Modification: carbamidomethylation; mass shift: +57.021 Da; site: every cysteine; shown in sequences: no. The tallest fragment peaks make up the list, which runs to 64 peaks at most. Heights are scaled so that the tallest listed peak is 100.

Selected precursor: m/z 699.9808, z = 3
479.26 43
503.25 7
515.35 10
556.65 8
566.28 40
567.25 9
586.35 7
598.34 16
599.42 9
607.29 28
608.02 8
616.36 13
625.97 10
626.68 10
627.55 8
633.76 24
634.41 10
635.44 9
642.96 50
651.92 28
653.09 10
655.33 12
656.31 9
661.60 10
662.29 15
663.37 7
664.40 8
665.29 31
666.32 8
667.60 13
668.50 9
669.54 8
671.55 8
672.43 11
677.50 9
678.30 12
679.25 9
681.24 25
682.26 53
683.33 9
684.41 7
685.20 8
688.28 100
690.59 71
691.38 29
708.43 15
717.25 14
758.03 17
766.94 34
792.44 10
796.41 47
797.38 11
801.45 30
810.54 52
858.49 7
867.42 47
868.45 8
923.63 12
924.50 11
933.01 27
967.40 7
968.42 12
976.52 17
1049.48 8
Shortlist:
- ASASGHMSTAQTTAMVSGGMSK | 0.99
PTMs: none | Bonds covered: 10 of 21 | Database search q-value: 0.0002 | Order not shown by the fragments: A1-S8, T9-Q11, G18-M20
Assigned peaks: 479.26: y5, 515.35: b11^2, 566.28: y6, 567.25: y6 iso1, 616.36: b13^2, 642.96: b14-H2O^2, 651.92: b14^2, 665.29: y7, 666.32: y7 iso1, 685.20: y14^2, 708.43: b15-H2O^2, 717.25: b15^2, 758.03: b16-H2O^2, 766.94: b16^2, 796.41: y8, 797.38: y8 iso1, 810.54: b17^2, 858.49: b19-H2O^2, 867.42: y9, 868.45: y9 iso1, 933.01: b20^2, 967.40: b21-H2O^2, 968.42: y10, 976.52: b21^2

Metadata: The sample: run type: standard; material: synthetic tryptic peptide pool. MS2 spectra: CID, acquired on Orbitrap Fusion ETD. Low-resolution MS/MS; allow 0.5 m/z on fragment masses. The sample consists of synthetic peptides.